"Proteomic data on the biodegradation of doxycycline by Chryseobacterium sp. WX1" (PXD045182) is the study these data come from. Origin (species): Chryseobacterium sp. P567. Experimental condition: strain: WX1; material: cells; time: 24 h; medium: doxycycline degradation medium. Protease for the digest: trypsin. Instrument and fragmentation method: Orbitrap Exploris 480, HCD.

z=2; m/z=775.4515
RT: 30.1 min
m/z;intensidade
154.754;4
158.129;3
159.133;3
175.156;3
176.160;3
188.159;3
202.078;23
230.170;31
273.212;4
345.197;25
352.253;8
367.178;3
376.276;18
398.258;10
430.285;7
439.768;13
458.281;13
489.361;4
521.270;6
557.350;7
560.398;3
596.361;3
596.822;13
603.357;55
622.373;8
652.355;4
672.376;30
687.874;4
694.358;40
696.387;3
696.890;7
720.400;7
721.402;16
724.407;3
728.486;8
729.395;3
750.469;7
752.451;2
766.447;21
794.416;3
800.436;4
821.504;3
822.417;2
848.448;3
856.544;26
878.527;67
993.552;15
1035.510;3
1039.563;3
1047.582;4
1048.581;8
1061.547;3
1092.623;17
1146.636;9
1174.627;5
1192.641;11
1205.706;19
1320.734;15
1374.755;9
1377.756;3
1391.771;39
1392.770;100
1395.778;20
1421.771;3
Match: no peptide assigned